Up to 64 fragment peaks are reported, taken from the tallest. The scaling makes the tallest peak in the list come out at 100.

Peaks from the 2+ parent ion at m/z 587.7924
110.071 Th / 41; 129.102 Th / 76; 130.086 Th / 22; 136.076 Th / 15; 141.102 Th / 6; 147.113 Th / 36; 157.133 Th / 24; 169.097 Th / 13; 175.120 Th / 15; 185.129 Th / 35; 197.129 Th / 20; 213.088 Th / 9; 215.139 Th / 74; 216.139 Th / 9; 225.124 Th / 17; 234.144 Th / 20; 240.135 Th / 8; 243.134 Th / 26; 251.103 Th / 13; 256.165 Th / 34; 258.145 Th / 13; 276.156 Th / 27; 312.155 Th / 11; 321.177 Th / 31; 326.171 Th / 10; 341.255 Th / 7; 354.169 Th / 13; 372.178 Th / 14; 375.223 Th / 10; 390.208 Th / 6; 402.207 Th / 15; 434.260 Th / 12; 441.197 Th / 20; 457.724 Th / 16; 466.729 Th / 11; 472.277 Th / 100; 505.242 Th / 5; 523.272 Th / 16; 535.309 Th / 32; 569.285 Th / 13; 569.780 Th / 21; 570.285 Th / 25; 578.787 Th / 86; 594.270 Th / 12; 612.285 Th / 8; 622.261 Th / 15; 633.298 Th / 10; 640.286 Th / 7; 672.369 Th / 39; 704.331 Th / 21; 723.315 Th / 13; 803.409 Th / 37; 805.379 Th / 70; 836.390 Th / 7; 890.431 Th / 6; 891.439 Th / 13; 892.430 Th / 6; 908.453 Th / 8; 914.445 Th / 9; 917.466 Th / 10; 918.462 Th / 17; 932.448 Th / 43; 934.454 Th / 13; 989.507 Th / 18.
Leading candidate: ELEMHTISSK (firm, 99%)
Mods: none
Monoisotopic mass: 1173.5700 Da
Mass error: +0.2 ppm
Share of listed intensity explained: 51%
Bonds covered: 9 of 9
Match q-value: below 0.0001
Precursor neutral mass: 1173.570 Da
Order not fixed by the main ion series: none
Explained peaks:
578.787 p-H2O^2+
129.102 y1-H2O
215.139 a2
932.448 y8
110.071 imm H
672.369 y6
803.409 y7
147.113 y1
535.309 y5
321.177 y3
243.134 b2
130.086 y1-NH3
234.144 y2
225.124 b2-H2O
523.272 y9^2+
457.724 y8-H2O^2+
402.207 y7^2+
622.261 b5-H2O
372.178 b3
354.169 b3-H2O
723.315 b6-H2O
434.260 y4
466.729 y8^2+
914.445 y8-H2O
836.390 b7-H2O

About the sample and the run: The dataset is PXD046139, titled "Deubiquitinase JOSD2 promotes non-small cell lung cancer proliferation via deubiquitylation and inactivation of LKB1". Source species: Homo sapiens. Recorded for this sample: material: cell lysate affinity pull-down. Enzyme used for proteolysis: trypsin. How were the spectra acquired? On Q Exactive Plus, using HCD.